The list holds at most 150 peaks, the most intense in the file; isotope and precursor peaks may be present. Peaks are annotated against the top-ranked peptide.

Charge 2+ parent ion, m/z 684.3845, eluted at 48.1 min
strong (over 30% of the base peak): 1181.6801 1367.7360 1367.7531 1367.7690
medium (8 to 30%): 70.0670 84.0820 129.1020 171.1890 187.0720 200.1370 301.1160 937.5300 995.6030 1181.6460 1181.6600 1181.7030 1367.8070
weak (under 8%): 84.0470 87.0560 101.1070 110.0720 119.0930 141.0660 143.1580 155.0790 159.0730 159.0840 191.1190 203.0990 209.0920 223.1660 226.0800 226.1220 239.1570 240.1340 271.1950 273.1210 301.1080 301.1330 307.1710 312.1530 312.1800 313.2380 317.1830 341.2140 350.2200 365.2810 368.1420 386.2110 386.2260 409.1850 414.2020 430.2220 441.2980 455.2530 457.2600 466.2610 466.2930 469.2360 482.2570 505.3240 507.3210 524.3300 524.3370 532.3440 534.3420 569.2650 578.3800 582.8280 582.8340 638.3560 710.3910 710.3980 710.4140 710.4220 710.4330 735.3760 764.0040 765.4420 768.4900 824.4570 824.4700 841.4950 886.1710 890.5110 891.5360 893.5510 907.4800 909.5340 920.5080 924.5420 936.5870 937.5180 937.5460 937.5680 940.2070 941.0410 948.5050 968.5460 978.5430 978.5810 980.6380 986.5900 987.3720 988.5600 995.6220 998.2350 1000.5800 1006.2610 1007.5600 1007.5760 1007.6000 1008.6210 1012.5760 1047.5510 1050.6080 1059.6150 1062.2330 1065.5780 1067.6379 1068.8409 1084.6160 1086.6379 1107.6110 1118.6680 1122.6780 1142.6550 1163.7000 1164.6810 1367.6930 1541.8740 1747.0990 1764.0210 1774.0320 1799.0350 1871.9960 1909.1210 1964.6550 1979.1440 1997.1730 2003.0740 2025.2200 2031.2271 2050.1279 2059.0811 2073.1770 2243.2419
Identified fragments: imm P at 70.0670; imm N at 87.0560; b2 at 187.0720; a3 at 273.1210; b3 at 301.1160; b4 at 414.2020; y9-NH3(2+) at 582.8340; y5-NH3 at 710.4140; y6-NH3 at 824.4570; y6 at 841.4950; y7-NH3 at 937.5300; b9 at 1007.5600; y8-NH3 at 1050.6080; y8 at 1067.6379; y9-NH3 at 1164.6810; y9 at 1181.6801; precursor at 1367.7531
Interpretation: GENILNPLRRW
Confidence: fairly high
Close rivals: nothing close
Mods: none | Error: +5.5 ppm | Share of listed intensity explained: 26% | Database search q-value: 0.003 | Neutral mass: 1366.754 Da

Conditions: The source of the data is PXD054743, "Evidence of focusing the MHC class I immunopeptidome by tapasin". The sample was taken from Homo sapiens. Recorded for this sample: strain: LCL 721.220; material: B-lymphoblast cell line; genotype: HLA-B*44:02 with tapasin; extract: MHC class I immunoaffinity purified peptides, acid eluted; fraction: 6. Prep note: protease digestion skipped. Instrument of acquisition: TripleTOF 5600.